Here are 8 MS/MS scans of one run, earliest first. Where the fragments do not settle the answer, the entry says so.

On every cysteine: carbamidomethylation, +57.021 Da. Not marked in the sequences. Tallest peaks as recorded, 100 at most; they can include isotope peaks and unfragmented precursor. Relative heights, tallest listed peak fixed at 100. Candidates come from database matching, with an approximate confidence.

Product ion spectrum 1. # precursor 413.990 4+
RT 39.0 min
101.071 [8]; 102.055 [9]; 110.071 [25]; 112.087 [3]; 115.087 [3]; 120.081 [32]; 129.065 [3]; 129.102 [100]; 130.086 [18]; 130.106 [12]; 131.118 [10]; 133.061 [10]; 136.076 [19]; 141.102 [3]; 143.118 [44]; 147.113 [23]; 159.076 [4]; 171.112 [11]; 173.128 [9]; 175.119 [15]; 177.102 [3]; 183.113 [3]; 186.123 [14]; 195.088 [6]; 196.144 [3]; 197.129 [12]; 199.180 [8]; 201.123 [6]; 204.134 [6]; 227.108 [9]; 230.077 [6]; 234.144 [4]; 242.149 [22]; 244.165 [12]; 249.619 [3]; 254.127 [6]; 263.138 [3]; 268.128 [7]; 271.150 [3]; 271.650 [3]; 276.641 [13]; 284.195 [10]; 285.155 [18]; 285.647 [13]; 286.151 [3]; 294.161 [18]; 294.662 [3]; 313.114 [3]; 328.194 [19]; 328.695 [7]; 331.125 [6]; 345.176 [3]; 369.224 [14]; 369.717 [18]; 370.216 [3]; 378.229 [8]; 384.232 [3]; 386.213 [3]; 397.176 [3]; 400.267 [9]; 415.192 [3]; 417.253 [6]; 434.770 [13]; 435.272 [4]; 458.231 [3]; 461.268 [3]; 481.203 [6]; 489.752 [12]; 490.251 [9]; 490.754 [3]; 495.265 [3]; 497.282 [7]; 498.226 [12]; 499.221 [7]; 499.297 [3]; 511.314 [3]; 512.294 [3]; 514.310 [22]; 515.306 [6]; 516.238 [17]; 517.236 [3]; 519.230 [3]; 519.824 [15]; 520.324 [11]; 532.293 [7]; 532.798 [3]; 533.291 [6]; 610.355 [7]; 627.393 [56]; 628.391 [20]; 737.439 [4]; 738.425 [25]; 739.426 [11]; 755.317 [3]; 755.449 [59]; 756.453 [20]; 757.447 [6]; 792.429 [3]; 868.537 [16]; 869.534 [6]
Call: GKN[+0.9840]NTVGLIQLNRPK
Probability correct: 55%
Not ruled out: GKNN[+0.9840]TVGLIQLNRPK (confidence 40%)
Too few site-determining ions to place the modification firmly.
Assigned peaks for the leading candidate:
101.07: imm Q
112.09: imm R-NH3
129.10: y_1-H2O
130.09: y_1-NH3
130.11: y_1-H2O isotope
147.11: y_1
186.12: b_2
244.17: y_2
249.62: b_5-H2O²⁺
284.20: int GLI
313.11: int N[+0.9840]NT-H2O
331.13: int N[+0.9840]NT
369.72: y_6-NH3²⁺
370.22: y_6-NH3²⁺ isotope
378.23: y_6²⁺
384.23: int LNR
397.18: b_4-H2O
400.27: y_3
434.77: y_7²⁺
435.27: y_7²⁺ isotope
497.28: y_4-NH3
498.23: b_5-H2O
499.22: b_5-NH3
511.31: y_9-NH3²⁺
512.29: int QLNR
514.31: y_4
516.24: b_5
519.82: y_9²⁺
520.32: y_9²⁺ isotope
627.39: y_5
628.39: y_5 isotope
738.43: y_6-NH3
739.43: y_6-NH3 isotope
755.45: y_6
756.45: y_6 isotope
868.54: y_7
869.53: y_7 isotope

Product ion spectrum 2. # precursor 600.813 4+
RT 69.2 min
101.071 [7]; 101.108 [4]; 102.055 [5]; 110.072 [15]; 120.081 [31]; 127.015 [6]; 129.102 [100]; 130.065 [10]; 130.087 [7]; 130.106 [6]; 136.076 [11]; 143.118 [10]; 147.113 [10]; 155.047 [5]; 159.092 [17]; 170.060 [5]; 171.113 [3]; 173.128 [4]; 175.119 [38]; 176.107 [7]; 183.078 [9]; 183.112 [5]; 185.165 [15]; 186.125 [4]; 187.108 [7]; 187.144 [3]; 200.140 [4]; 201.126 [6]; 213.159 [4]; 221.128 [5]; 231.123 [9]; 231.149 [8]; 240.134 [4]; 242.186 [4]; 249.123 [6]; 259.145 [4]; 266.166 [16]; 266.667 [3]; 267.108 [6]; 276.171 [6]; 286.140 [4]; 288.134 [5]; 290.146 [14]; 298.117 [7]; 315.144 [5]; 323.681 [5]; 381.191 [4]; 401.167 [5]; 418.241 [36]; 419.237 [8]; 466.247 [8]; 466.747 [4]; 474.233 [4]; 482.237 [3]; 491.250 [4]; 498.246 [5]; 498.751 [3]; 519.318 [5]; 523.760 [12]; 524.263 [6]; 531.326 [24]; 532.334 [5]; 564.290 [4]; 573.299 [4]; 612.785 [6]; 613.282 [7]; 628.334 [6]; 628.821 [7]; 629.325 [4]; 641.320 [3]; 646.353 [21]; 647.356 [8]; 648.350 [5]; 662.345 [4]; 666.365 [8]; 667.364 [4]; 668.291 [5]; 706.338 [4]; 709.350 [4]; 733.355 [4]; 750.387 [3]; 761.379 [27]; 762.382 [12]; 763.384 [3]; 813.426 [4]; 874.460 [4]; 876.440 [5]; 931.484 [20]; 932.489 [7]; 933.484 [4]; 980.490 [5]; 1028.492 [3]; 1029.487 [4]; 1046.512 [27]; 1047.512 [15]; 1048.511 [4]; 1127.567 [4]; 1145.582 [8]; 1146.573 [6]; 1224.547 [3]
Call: KFTGIKHEWQVN[+0.9840]GLDDIKDR
Probability correct: 99%
Calculated monoisotopic mass: 2399.2234 Da; Bonds covered: 11 of 19
Assigned peaks:
101.07: imm Q
101.11: a_1
102.06: imm E
110.07: imm H
120.08: imm F
143.12: int GI-CO
159.09: imm W
171.11: int GI
175.12: y_1
221.13: int FT-CO
242.19: int IK
249.12: int FT
259.15: b_2-NH3
266.17: y_4²⁺
266.67: y_4²⁺ isotope
267.11: int HE
276.17: b_2
286.14: int N[+0.9840]GL
290.15: y_2
315.14: int WQ
323.68: y_5²⁺
381.19: y_6²⁺
401.17: int N[+0.9840]GLD
418.24: y_3
466.25: y_8²⁺
466.75: y_8²⁺ isotope
523.76: y_9²⁺
524.26: y_9²⁺ isotope
531.33: y_4
532.33: y_4 isotope
564.29: y_10-H2O²⁺
573.30: y_10²⁺
628.33: b_10²⁺
646.35: y_5
647.36: y_5 isotope
761.38: y_6
762.38: y_6 isotope
763.38: y_6 2nd isotope
874.46: y_7
931.48: y_8
932.49: y_8 isotope
933.48: y_8 2nd isotope
1028.49: y_9-H2O
1029.49: y_9-NH3
1046.51: y_9
1047.51: y_9 isotope
1048.51: y_9 2nd isotope
1127.57: y_10-H2O
1145.58: y_10

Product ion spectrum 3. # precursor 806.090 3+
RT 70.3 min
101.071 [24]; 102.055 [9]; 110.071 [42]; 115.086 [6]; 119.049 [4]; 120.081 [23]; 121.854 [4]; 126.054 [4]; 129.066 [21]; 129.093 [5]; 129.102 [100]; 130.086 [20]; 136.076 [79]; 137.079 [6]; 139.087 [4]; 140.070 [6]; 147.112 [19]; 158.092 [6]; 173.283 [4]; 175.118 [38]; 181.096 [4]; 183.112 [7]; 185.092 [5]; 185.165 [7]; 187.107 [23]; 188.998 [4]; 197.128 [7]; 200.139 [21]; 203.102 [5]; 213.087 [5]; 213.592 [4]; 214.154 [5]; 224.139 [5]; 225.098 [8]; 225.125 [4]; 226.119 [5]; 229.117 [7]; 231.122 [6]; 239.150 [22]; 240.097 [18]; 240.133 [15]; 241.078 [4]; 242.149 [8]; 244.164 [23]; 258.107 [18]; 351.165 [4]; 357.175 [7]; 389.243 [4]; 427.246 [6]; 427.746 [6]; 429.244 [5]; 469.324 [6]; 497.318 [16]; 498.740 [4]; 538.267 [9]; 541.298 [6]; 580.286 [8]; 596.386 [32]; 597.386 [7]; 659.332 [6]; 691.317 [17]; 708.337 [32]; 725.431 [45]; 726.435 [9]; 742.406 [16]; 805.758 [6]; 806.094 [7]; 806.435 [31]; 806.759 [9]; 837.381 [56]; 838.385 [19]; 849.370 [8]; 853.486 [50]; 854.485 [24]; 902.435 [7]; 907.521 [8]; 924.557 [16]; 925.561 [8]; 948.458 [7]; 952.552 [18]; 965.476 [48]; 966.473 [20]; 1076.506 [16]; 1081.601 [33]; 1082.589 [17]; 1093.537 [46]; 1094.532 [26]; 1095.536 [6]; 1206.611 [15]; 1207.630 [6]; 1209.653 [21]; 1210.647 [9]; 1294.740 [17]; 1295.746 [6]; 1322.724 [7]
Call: VRQLVEQVEQIQKEQNYQR isolated at M+1
Probability correct: 85%
Not ruled out: something else (confidence 15%)
Calculated monoisotopic mass: 2414.2666 Da; Bonds covered: 13 of 18
Assigned peaks:
101.07: imm Q
102.06: imm E
120.08: b_2-NH3²⁺
136.08: imm Y
137.08: imm Y isotope
158.09: y_1-NH3
175.12: y_1
214.15: int QL-CO
229.12: int VE
239.15: b_2-NH3
240.10: int EQ-H2O
242.15: int QL
258.11: int EQ
357.18: int VEQ
427.25: b_7²⁺
427.75: b_7²⁺ isotope
469.32: a_4
497.32: b_4
538.27: y_8-H2O²⁺
541.30: b_9²⁺
580.29: y_4
596.39: b_5
597.39: b_5 isotope
659.33: y_10-NH3²⁺
691.32: y_5-NH3
708.34: y_5
725.43: b_6
726.44: b_6 isotope
805.76: prec³⁺
806.09: prec³⁺ isotope
837.38: y_6
838.39: y_6 isotope
853.49: b_7
854.49: b_7 isotope
924.56: a_8
925.56: a_8 isotope
948.46: y_7-NH3
952.55: b_8
965.48: y_7
966.47: y_7 isotope
1076.51: y_8-NH3
1081.60: b_9
1093.54: y_8
1094.53: y_8 isotope
1095.54: y_8 2nd isotope
1206.61: y_9
1209.65: b_10
1210.65: b_10 isotope
1294.74: a_11
1295.75: a_11 isotope
1322.72: b_11

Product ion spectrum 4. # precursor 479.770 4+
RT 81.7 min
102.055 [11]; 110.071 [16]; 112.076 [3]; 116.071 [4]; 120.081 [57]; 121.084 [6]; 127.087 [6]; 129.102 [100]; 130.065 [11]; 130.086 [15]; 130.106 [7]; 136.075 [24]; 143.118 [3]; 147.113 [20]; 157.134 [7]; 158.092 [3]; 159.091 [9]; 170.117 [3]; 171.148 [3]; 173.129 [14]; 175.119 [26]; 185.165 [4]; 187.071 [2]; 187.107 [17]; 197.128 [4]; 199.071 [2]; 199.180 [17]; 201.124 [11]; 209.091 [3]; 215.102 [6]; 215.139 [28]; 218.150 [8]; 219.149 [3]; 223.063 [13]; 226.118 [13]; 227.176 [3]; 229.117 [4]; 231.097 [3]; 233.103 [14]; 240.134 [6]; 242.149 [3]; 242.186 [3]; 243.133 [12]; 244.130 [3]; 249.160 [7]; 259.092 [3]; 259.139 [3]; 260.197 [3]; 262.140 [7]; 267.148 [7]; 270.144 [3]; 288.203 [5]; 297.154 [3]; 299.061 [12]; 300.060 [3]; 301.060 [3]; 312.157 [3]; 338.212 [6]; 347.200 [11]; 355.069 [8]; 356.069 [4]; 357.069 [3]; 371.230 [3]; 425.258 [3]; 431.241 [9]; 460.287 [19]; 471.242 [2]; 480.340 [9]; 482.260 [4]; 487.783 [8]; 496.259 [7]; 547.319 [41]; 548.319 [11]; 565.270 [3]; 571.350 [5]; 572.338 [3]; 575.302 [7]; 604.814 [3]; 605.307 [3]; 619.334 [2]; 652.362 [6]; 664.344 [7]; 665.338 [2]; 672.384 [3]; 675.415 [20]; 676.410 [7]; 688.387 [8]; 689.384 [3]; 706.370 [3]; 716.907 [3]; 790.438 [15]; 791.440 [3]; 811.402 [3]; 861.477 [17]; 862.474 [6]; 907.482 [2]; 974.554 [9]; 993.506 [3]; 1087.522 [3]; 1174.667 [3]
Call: LEELKESILADKSLATR
Probability correct: 90%
Calculated monoisotopic mass: 1915.0626 Da; Bonds covered: 11 of 16
Assigned peaks:
102.06: imm E
158.09: y_1-NH3
175.12: y_1
215.14: a_2
243.13: b_2
259.14: y_2-NH3
338.21: y_6²⁺
347.20: y_3
371.23: int ELK
431.24: y_8²⁺
460.29: y_4
487.78: y_9²⁺
547.32: y_5
548.32: y_5 isotope
652.36: y_12²⁺
675.42: y_6
790.44: y_7
791.44: y_7 isotope
861.48: y_8
862.47: y_8 isotope
974.55: y_9
1174.67: y_11

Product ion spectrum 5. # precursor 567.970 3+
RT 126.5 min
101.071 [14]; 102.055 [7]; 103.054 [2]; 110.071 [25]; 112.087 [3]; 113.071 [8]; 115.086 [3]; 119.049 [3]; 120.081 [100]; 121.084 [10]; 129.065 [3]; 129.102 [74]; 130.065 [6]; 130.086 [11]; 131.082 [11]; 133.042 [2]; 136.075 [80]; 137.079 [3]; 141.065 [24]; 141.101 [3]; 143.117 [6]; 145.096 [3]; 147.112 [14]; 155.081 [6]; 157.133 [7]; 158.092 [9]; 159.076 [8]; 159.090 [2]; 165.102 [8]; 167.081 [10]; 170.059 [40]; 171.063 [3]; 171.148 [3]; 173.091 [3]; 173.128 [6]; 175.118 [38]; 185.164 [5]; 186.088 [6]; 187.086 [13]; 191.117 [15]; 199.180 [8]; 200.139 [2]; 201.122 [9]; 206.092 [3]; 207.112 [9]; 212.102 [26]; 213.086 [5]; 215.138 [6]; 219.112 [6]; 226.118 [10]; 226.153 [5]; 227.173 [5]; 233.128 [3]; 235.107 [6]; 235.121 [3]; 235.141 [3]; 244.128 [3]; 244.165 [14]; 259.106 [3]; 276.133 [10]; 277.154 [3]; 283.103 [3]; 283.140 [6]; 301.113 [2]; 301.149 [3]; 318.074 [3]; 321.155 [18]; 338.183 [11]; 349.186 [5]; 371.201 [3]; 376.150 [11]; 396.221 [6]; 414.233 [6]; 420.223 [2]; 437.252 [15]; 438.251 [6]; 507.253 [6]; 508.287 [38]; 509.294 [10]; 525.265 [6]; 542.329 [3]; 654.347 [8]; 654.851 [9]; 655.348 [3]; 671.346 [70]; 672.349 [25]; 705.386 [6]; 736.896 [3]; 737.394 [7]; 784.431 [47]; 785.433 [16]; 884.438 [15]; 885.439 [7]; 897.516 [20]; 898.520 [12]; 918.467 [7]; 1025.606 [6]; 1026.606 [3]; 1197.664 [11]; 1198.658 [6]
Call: GTAFQGDKLLYAVYR
Probability correct: 99%
Calculated monoisotopic mass: 1700.8886 Da; Bonds covered: 11 of 14
Assigned peaks:
101.07: imm Q
112.09: imm R-NH3
120.08: imm F
121.08: imm F isotope
131.08: a_2
136.08: imm Y
137.08: imm Y isotope
141.07: b_2-H2O
145.10: int TA-CO
155.08: int TA-H2O
158.09: y_1-NH3
159.08: b_2
173.09: int TA
175.12: y_1
186.09: int QG
191.12: int AF-CO
199.18: int LL-CO
207.11: int YA-CO
212.10: b_3-H2O
219.11: int AF
227.17: int LL
235.11: int YA
244.13: int DK
276.13: int FQ
277.15: int LY
301.11: int QGD
301.15: int GDK
321.16: y_2-NH3
338.18: y_2
414.23: int GDKL
420.22: y_3-NH3
437.25: y_3
438.25: y_3 isotope
508.29: y_4
509.29: y_4 isotope
654.35: y_11-H2O²⁺
654.85: y_11-NH3²⁺
655.35: y_11-NH3²⁺ isotope
671.35: y_5
672.35: y_5 isotope
736.90: y_12²⁺
784.43: y_6
785.43: y_6 isotope
897.52: y_7
898.52: y_7 isotope
918.47: b_9
1025.61: y_8
1026.61: y_8 isotope
1197.66: y_10
1198.66: y_10 isotope

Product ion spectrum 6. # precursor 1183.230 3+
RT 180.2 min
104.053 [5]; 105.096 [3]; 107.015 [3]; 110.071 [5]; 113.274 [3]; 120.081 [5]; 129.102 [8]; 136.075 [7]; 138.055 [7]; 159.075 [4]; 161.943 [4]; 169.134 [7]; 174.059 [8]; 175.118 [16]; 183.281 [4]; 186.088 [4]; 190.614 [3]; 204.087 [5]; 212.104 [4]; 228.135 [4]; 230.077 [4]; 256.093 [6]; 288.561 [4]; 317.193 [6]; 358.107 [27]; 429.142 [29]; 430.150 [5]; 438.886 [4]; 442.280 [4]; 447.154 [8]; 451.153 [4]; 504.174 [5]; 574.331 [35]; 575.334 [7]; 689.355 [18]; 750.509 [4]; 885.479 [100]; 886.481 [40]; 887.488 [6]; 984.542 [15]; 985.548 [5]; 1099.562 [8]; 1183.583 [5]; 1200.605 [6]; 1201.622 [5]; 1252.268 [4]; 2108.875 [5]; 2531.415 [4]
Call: [+43.0058]-MDSAGQDINLNSPNKGLLSDSM[+15.9949]TDVPVDTGVAAR
Probability correct: 30%
Not ruled out: [+43.0058]-M[+15.9949]DSAGQDINLNSPNKGLLSDSMTDVPVDTGVAAR (confidence 30%); something else (confidence 40%)
Too few site-determining ions to place the modification firmly.
Assigned peaks for the leading candidate:
104.05: imm M
159.08: int SA
175.12: y_1
186.09: int GQ
212.10: int PN
228.14: int IN
317.19: y_3
574.33: y_6
575.33: y_6 isotope
689.36: y_7
885.48: y_9
886.48: y_9 isotope
887.49: y_9 2nd isotope
984.54: y_10
985.55: y_10 isotope
1099.56: y_11
1200.61: y_12

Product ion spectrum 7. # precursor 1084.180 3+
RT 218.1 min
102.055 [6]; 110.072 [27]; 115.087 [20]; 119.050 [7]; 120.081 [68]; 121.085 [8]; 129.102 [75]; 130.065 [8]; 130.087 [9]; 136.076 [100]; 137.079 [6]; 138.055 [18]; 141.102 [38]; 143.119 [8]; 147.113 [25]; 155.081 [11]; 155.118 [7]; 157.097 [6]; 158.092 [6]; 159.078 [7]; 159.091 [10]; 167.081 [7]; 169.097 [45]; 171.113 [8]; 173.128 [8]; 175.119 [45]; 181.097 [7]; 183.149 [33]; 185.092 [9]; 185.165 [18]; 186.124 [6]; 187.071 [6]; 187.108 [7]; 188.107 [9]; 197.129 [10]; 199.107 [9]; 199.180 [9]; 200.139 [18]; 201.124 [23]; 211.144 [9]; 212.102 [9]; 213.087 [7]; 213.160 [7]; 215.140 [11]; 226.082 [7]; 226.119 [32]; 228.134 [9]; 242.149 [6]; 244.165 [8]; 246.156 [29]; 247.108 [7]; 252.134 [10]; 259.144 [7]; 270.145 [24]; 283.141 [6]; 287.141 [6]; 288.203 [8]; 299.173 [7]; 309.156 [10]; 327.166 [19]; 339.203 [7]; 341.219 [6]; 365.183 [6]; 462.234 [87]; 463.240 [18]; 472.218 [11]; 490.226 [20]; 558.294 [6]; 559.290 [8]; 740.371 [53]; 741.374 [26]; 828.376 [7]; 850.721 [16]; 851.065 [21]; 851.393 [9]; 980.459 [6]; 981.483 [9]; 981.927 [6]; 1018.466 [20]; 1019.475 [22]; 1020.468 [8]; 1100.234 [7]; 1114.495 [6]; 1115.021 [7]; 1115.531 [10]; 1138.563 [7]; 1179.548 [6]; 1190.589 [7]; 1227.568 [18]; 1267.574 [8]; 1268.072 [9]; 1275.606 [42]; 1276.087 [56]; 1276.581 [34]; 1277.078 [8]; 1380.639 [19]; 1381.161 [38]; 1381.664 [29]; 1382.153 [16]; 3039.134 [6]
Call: PATGYPLPPQ[+0.9840]IFNESQYRGDYDAFFEAR
Probability correct: 90%
Not ruled out: PATGYPLPPQIFNESQYRGDYDAFFEAR isolated at M+1 (confidence 10%)
Calculated monoisotopic mass: 3249.5043 Da; Bonds covered: 11 of 27
Assigned peaks for the leading candidate:
102.06: imm E
120.08: imm F
121.09: imm F isotope
136.08: imm Y
137.08: imm Y isotope
141.10: a_2
158.09: y_1-NH3
159.08: int TG
169.10: b_2
175.12: y_1
183.15: int PL-CO
187.07: int DA
211.14: int PL
242.15: a_3
246.16: y_2
252.13: b_3-H2O
270.15: b_3
299.17: a_4
309.16: b_4-H2O
327.17: b_4
462.23: a_5
463.24: a_5 isotope
472.22: b_5-H2O
490.23: b_5
740.37: y_6
741.37: y_6 isotope
1018.47: y_8
1019.48: y_8 isotope
1114.50: y_18²⁺
1227.57: y_20²⁺
1267.57: y_21-NH3²⁺
1268.07: y_21-NH3²⁺ isotope
1276.09: y_21²⁺
1276.58: y_21²⁺ isotope
1277.08: y_21²⁺ 2nd isotope
1381.16: y_23²⁺
1381.66: y_23²⁺ isotope

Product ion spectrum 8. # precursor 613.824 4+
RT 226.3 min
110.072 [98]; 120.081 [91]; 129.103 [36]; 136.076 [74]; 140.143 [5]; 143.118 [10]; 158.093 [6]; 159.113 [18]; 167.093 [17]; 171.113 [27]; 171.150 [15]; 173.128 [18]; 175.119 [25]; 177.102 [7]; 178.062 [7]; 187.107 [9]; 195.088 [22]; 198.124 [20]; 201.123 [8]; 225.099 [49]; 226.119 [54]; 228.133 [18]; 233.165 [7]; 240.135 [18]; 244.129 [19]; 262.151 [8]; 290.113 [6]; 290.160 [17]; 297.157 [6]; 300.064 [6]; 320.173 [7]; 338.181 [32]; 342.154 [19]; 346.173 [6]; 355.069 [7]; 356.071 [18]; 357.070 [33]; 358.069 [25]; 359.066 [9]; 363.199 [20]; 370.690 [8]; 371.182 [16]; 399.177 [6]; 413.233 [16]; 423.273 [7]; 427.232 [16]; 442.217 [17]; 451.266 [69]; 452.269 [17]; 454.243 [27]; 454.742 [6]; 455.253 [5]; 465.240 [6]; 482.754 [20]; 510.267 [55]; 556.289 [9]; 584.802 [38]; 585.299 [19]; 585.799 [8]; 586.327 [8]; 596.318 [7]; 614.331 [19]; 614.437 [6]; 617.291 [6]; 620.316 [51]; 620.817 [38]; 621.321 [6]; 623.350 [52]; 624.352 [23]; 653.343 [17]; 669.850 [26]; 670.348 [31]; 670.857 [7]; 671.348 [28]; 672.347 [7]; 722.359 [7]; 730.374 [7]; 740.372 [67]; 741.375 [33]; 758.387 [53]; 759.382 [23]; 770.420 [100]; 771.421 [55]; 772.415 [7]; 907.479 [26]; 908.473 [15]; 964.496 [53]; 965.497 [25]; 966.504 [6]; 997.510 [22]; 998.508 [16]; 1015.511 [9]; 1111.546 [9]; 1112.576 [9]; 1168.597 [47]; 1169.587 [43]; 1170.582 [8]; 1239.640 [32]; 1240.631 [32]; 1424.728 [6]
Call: HSILYGSLGSVVAGFGHFLFTSR
Probability correct: 99%
Calculated monoisotopic mass: 2451.2699 Da; Bonds covered: 17 of 22
Assigned peaks:
110.07: imm H
120.08: imm F
136.08: imm Y
143.12: int LG-CO
158.09: y_1-NH3
159.11: int SV-CO
167.09: int GH-CO
171.11: int LG
173.13: int SI-CO
175.12: y_1
187.11: int SV
195.09: int GH
201.12: int SI
225.10: b_2
226.12: int GSV-H2O
228.13: int VAG
244.13: int GSV
262.15: y_2
320.17: b_3-H2O
338.18: b_3
342.15: int FGH
346.17: y_3-NH3
363.20: y_3
370.69: b_7-H2O²⁺
399.18: int GFGH
423.27: a_4
427.23: b_8-H2O²⁺
451.27: b_4
452.27: b_4 isotope
454.24: y_7²⁺
454.74: y_7²⁺ isotope
482.75: y_8²⁺
510.27: y_4
556.29: y_9²⁺
584.80: y_10²⁺
585.30: y_10²⁺ isotope
585.80: y_10²⁺ 2nd isotope
596.32: b_5-H2O
620.32: y_11²⁺
620.82: y_11²⁺ isotope
621.32: y_11²⁺ 2nd isotope
623.35: y_5
624.35: y_5 isotope
653.34: b_6-H2O
669.85: y_12²⁺
670.35: y_12²⁺ isotope
740.37: b_7-H2O
741.38: b_7-H2O isotope
758.39: b_7
770.42: y_6
771.42: y_6 isotope
907.48: y_7
964.50: y_8
965.50: y_8 isotope
966.50: y_8 2nd isotope
997.51: b_10-H2O
998.51: b_10-H2O isotope
1015.51: b_10
1168.60: y_10
1239.64: y_11

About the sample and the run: The material is from Homo sapiens. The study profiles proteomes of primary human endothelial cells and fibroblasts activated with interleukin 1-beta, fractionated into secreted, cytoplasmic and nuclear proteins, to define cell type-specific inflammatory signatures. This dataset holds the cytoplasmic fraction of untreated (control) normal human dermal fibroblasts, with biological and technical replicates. Cells fractionated into secreted, cytoplasmic and nuclear fractions; proteins digested for bottom-up data-dependent LC-MS/MS on a Q Exactive Orbitrap; MaxQuant label-free quantification. The sample: material: primary fibroblasts; treatment: untreated control; extract: cytoplasmic fraction; method: LC-MS/MS data-dependent, Q Exactive, label-free. Proteins were digested with trypsin. Fragmentation: HCD.